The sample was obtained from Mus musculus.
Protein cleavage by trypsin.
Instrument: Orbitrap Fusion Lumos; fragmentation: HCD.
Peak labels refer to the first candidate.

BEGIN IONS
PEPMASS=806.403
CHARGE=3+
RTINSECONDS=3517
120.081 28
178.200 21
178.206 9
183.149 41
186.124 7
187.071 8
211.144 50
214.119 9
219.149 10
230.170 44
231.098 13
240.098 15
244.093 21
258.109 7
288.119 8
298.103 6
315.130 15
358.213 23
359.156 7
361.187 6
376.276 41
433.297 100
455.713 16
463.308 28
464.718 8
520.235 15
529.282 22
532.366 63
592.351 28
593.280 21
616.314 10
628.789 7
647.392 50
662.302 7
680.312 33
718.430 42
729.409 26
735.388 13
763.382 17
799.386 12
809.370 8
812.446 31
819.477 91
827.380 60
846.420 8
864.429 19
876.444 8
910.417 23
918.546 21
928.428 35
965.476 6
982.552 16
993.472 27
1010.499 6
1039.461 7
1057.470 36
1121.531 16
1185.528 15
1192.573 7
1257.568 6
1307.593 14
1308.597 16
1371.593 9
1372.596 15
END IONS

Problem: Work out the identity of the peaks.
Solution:
376.28 y1 +K(tmt)
433.30 y2 +G
532.37 y3 +V
647.39 y4 +D
718.43 y5 +A
819.48 y6 +T
918.55 y7 +V
593.28 b3 +(tmt)-M(ox)TD
680.31 b4 +S
827.38 b5 +F
928.43 b6 +T
1057.47 b7 +E
1185.53 b8 +Q
1371.59 b10 +AD
529.28 b3-CH4SO
616.31 b4-CH4SO
662.30 b4-H2O
763.38 b5-CH4SO
809.37 b5-H2O
864.43 b6-CH4SO
910.42 b6-H2O
993.47 b7-CH4SO
1039.46 b7-H2O
1121.53 b8-CH4SO
1192.57 b9-CH4SO
1307.59 b10-CH4SO
799.39 a5
187.07 internal AD
231.10 internal TE
240.10 internal EQ-H2O
244.09 internal DQ
258.11 internal EQ
288.12 internal TAD
315.13 internal QAD
359.16 internal TEQ
120.08 imm F
230.17 tag ion
1308.60 b10-CH4SO 13C
1372.60 b10 13C

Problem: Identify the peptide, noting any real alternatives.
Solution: (tmt)-M(ox)TDSFTEQADQVTADVGK(tmt), almost certain

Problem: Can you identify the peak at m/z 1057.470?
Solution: m/z 1057.470 is assigned as b7, that is, the first 7 residues (MTDSFTE), charge 1+.

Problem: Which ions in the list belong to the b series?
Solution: b3, b4, b5, b6, b7, b8 and b10.